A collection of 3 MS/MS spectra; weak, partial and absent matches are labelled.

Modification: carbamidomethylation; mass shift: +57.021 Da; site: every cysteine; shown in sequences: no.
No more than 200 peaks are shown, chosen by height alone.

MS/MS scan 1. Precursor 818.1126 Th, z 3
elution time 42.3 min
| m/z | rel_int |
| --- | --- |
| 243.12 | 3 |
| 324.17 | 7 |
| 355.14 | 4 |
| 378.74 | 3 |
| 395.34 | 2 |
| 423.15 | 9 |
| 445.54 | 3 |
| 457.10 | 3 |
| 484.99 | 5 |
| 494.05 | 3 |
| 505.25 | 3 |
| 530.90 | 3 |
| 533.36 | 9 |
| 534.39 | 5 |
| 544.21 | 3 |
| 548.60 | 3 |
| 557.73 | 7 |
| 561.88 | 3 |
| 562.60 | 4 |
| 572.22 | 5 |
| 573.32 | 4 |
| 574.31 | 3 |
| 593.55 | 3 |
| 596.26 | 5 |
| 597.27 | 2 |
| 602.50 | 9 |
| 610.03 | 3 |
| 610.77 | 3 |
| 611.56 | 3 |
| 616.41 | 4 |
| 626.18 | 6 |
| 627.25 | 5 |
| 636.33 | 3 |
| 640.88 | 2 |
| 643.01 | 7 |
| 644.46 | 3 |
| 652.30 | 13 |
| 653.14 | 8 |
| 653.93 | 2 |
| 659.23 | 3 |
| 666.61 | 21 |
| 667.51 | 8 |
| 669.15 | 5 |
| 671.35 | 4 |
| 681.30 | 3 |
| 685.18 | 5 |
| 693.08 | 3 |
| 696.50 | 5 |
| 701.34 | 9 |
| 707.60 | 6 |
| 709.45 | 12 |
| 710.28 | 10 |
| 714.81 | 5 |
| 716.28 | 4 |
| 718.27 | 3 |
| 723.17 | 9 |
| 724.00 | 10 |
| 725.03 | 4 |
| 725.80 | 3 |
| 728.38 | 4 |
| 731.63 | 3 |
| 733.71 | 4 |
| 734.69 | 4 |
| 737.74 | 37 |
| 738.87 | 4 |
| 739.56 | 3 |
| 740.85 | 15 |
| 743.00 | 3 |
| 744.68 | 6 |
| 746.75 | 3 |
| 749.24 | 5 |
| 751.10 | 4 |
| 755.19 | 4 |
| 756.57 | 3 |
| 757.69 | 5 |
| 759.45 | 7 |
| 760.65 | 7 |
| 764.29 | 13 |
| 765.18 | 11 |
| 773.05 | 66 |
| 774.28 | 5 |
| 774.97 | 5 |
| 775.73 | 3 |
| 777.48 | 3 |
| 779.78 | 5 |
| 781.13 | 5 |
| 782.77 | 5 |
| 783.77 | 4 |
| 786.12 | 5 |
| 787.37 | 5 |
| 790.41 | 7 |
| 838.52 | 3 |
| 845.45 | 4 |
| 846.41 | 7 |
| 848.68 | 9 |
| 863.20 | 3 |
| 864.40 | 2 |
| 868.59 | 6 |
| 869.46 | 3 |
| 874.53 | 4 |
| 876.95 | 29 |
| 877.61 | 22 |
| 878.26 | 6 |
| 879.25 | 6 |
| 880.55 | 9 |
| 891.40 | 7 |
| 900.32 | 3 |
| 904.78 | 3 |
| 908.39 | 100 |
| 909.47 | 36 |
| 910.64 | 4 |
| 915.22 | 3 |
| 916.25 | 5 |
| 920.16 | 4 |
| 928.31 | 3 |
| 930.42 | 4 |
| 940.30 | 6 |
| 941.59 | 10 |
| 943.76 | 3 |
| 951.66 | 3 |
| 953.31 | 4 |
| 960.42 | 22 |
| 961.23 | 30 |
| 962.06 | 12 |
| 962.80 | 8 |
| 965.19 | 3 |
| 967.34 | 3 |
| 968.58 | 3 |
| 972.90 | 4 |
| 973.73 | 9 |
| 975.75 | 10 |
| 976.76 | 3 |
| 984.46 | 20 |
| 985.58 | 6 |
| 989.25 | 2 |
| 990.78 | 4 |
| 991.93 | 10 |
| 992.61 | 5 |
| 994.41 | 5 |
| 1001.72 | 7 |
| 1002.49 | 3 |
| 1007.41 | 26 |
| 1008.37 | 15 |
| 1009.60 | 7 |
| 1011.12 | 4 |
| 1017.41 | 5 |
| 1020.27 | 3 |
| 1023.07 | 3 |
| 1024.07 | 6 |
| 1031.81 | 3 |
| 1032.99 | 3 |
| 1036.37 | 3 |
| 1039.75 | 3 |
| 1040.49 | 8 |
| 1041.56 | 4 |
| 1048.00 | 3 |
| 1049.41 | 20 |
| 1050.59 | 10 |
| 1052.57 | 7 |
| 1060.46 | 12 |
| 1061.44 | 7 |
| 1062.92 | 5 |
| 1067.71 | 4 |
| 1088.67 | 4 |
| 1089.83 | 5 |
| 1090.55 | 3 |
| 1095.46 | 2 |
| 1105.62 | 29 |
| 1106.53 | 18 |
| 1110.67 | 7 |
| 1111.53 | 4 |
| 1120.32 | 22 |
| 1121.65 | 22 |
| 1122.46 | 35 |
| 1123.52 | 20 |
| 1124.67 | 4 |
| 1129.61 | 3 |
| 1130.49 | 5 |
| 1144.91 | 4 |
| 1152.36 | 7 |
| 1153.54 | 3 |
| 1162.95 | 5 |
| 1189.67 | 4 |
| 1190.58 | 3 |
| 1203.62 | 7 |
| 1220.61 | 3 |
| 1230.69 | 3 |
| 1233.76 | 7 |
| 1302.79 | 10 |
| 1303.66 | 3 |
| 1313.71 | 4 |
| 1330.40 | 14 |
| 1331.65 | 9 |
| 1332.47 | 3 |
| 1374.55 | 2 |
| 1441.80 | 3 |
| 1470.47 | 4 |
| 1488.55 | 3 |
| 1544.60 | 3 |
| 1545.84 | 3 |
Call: LELESKGGGNHPLLVPYDTLTAK (prob. 99%)
Cleavages seen: 12 of 22 | Residues whose order the peaks leave open: L1-E2, G8-H11, P12-L13, P16-Y17, T19-K23
Ion assignments: {"533.36": "y(5)", "572.22": "b(5)", "602.50": "b(17)+++", "666.61": "b(13)++", "723.17": "b(14)++", "737.74": "y(21)+++", "764.29": "b(15)-NH3++ or b(15)-H2O++", "773.05": "b(15)++", "848.68": "y(16)++", "876.95": "y(17)++", "908.39": "y(8)", "909.47": "y(8) 13C", "960.42": "b(18)++", "984.46": "y(19)++", "1007.41": "y(9)", "1008.37": "y(9) 13C", "1049.41": "y(20)++", "1105.62": "y(21)++", "1122.46": "b(11)", "1123.52": "b(11) 13C"}

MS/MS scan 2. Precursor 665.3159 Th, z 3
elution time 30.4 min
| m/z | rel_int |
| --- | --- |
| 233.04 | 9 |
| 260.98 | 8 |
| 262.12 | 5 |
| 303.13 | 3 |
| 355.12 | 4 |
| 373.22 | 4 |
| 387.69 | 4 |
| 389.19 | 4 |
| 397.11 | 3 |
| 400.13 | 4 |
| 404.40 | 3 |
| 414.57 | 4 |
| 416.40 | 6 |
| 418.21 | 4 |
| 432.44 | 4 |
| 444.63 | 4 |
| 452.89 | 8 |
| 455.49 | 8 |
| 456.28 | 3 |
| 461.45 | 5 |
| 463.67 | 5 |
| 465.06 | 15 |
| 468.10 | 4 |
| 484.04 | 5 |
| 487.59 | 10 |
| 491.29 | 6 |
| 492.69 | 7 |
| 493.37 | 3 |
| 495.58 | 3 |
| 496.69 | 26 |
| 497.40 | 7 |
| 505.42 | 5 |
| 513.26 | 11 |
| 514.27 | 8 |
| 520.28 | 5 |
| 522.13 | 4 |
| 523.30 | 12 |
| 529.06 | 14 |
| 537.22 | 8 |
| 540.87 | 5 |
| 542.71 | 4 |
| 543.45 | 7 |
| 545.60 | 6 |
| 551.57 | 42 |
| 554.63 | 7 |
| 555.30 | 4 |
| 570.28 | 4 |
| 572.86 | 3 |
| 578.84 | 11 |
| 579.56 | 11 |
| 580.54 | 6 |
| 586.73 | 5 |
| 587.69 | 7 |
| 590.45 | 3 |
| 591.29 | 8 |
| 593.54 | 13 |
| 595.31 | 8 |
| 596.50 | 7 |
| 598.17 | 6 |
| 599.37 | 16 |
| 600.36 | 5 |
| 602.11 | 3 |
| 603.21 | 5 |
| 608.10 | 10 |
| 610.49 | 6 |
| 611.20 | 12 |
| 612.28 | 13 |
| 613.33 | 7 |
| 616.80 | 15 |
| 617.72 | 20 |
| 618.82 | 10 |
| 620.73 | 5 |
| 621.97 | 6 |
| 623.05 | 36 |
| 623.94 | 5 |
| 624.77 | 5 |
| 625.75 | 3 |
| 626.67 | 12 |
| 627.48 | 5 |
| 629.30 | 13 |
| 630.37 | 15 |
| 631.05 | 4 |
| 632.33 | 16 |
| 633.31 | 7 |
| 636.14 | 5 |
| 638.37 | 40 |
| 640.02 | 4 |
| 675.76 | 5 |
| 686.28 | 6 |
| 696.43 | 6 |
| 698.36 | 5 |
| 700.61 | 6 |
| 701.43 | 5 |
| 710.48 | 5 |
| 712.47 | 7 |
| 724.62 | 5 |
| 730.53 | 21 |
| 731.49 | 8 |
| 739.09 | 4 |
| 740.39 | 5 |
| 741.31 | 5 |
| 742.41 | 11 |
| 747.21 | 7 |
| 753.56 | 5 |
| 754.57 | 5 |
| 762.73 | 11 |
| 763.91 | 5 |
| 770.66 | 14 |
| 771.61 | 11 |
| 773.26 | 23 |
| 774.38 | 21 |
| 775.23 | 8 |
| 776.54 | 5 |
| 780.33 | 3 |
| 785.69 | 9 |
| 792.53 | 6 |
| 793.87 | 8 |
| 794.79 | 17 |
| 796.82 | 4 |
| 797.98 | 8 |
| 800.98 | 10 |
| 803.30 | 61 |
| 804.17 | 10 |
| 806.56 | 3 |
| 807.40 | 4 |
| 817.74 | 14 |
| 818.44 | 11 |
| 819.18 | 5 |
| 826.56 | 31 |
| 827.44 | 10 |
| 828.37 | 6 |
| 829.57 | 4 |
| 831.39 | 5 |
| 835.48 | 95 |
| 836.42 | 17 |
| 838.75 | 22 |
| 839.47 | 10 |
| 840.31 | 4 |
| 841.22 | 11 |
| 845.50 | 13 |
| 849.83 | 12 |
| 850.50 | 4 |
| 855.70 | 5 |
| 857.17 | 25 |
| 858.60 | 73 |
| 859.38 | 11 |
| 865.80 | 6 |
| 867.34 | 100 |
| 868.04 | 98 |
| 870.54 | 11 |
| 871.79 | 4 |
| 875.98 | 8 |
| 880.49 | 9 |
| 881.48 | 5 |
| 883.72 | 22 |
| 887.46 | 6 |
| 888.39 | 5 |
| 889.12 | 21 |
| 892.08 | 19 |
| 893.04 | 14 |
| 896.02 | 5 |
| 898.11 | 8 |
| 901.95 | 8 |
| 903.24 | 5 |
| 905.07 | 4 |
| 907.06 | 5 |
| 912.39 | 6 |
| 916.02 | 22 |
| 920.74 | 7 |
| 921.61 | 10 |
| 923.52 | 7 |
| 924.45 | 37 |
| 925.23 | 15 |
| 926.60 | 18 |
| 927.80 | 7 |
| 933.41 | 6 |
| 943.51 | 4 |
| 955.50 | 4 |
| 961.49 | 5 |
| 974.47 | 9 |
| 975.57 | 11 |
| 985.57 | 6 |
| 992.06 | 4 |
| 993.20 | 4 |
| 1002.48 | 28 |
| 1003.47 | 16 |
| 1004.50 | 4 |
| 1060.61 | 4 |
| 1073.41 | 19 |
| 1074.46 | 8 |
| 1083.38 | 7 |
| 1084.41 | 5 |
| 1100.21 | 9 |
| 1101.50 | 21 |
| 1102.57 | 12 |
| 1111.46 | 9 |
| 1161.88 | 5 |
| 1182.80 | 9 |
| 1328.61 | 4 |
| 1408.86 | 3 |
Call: FLENRINDAM(+15.99)NM(+15.99)GHTAK (prob. 99%)
Cleavages seen: 8 of 16 | Residues whose order the peaks leave open: F1-L2, N4-I6, M10-M12, G13-T15, A16-K17
Ion assignments: {"233.04": "a(2)", "496.69": "y(9)++", "513.26": "y(5)", "537.22": "b(9)++", "611.20": "y(11)++ or b(10)++", "773.26": "b(6)", "803.30": "y(14)++", "867.34": "y(15)++", "887.46": "b(7)", "889.12": "b(15)++", "1002.48": "b(8)", "1003.47": "b(8) 13C", "1073.41": "b(9)", "1074.46": "b(9) 13C"}

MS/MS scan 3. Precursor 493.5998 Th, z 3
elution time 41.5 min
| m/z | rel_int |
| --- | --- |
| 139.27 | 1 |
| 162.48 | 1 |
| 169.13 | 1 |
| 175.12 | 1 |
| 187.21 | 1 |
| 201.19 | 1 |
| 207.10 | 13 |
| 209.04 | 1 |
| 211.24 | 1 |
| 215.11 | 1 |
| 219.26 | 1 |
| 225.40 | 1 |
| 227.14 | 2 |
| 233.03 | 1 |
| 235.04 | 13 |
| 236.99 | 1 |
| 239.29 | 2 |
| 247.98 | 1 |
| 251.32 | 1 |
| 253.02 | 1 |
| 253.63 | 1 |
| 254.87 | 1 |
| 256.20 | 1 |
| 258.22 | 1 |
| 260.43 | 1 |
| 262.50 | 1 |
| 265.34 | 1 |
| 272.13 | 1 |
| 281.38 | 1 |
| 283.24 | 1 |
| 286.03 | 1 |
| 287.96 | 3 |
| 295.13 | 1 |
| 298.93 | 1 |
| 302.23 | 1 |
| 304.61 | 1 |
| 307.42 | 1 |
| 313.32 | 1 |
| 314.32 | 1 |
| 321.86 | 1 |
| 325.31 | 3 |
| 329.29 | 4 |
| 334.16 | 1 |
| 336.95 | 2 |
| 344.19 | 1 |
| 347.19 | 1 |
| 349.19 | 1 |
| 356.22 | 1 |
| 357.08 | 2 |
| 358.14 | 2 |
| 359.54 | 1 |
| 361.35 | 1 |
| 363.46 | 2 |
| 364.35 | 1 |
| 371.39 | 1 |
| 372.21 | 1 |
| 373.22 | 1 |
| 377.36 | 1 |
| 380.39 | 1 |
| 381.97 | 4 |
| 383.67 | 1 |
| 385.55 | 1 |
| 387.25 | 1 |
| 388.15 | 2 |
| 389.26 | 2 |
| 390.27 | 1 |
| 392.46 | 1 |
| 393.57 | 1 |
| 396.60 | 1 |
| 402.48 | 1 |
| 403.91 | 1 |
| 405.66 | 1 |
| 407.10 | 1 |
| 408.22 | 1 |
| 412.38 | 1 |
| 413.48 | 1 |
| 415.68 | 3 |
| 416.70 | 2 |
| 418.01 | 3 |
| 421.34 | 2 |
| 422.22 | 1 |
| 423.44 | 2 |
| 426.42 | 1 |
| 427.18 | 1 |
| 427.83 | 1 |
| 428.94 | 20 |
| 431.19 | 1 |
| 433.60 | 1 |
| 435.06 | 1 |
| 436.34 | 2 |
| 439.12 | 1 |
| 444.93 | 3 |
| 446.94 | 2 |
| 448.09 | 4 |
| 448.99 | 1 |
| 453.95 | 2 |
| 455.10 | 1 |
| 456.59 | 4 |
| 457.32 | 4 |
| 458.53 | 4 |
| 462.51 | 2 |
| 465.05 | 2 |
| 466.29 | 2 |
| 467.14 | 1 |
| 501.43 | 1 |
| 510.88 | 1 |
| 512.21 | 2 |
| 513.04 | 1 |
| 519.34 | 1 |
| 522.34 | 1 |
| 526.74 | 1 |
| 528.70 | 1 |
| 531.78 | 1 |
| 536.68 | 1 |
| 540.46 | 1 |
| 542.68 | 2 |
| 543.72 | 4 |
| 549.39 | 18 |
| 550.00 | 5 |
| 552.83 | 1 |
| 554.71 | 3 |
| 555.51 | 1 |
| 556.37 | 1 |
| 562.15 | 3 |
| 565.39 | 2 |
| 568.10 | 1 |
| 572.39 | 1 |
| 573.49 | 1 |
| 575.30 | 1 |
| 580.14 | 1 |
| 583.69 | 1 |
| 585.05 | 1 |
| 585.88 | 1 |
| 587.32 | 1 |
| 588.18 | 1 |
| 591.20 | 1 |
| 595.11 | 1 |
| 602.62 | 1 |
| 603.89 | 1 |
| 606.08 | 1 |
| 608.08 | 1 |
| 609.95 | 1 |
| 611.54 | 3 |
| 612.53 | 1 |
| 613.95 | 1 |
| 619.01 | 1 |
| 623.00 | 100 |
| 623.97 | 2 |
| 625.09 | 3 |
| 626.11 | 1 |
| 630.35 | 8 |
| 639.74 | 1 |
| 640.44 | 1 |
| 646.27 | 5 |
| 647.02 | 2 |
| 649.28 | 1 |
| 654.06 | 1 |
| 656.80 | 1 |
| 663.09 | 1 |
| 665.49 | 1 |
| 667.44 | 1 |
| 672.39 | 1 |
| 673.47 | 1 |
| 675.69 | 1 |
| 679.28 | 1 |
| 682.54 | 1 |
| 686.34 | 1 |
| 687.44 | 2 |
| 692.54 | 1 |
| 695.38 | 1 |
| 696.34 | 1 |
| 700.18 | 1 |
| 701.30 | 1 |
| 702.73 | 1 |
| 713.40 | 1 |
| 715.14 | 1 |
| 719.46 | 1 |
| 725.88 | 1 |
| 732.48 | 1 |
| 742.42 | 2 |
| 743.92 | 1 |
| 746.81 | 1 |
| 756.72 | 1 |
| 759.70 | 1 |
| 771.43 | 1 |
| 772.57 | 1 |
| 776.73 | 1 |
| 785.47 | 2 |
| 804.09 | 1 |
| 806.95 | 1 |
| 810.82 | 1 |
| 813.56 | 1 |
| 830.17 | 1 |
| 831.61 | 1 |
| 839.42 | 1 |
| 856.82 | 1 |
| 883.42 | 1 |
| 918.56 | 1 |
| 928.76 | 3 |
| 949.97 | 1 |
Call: no peptide assigned

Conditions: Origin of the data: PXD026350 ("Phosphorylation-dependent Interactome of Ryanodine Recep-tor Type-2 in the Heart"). The biological source of the sample is Mus musculus. Peptides were generated by digestion with trypsin. Instrument: LTQ Orbitrap Discovery (fragmentation by CID). Expect fragment mass errors of up to 0.5 m/z.